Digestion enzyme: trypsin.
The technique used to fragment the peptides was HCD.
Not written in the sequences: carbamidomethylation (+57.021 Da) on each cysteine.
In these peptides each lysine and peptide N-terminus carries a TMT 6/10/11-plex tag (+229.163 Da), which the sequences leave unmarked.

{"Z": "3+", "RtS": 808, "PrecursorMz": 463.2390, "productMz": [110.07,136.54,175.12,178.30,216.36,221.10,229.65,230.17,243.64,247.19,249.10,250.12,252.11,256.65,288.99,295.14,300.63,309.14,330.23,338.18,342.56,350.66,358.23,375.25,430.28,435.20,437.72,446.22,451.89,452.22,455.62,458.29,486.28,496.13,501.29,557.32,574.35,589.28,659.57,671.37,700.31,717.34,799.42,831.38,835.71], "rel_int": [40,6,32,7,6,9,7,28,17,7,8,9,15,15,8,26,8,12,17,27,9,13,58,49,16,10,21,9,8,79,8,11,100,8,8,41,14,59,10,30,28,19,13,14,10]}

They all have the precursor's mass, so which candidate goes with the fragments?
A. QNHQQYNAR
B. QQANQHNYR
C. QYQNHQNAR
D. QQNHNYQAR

B = QQANQHNYR.

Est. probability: 0.99
Peak labels: 110.07: imm. H, 175.12: y1, 230.17: cleaved tag, 252.11: internal HN, 295.14: y4(2+), 330.23: a1, 338.18: y2, 350.66: y5-NH3(2+), 358.23: b1, 435.20: y3-NH3, 452.22: y3, 458.29: a2, 486.28: b2, 557.32: b3, 589.28: y4, 671.37: b4, 700.31: y5-NH3, 717.34: y5, 799.42: b5, 831.38: y6